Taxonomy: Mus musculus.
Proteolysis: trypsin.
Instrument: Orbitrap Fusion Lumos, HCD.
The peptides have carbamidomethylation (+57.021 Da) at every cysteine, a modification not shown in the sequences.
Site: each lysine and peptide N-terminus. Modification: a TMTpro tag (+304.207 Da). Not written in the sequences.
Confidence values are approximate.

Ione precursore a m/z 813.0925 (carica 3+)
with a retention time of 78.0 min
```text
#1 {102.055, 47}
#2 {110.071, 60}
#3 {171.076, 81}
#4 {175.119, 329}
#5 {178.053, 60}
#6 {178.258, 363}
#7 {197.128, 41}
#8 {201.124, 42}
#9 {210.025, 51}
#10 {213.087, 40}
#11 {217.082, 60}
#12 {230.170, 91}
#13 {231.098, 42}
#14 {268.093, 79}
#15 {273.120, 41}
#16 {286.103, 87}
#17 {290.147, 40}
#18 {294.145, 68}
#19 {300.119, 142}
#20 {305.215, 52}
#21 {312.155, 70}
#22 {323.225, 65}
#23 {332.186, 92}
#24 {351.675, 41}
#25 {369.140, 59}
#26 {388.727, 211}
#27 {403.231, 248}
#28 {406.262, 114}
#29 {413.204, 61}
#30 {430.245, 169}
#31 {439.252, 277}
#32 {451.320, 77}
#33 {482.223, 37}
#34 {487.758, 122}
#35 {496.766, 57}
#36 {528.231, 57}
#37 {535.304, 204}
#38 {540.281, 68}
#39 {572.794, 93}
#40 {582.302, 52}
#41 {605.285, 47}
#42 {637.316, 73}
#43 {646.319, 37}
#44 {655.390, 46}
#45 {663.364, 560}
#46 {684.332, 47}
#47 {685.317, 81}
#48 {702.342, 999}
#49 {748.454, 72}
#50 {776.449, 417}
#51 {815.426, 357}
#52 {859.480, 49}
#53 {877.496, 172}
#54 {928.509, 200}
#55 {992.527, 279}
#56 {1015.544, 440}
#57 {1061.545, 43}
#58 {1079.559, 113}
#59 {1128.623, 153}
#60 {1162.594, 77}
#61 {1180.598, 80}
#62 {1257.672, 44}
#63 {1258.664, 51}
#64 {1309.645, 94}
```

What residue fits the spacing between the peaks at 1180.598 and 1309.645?
gap=129.047; residue=glutamate (E); residue mass=129.043

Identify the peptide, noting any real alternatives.
TEQLTDSTEISLLPSDIDR
P(correct): 0.99

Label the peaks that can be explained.
102.055,Imm-E
175.119,y1
201.124,int. IS
213.087,int. TE-H2O
217.082,int. TD
231.098,int. TE
273.120,y2-NH3
290.147,y2
294.145,y5-H2O^2
300.119,int. PSD
305.215,intact tag
351.675,y6^2
403.231,y3
406.262,b1
413.204,int. LPSD
528.231,int. PSDID
535.304,b2
605.285,y5
663.364,b3
684.332,y6-H2O
685.317,y6-NH3
702.342,y6
748.454,a4
776.449,b4
815.426,y7
859.480,b5-H2O
877.496,b5
928.509,y8
992.527,b6
1015.544,y9
1061.545,b7-H2O
1079.559,b7
1128.623,y10
1162.594,b8-H2O
1180.598,b8
1257.672,y11
1309.645,b9

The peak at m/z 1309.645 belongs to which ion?
m/z 1309.645 corresponds to b9, i.e. the first 9 residues (TEQLTDSTE), charge 1+.

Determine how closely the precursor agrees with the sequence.
The calculated m/z equals 813.0925; accordingly, the error equals 0.0 ppm.

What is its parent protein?
Glycerol-3-phosphate dehydrogenase, mitochondrial (Gpd2, Q64521), residues 609 to 627.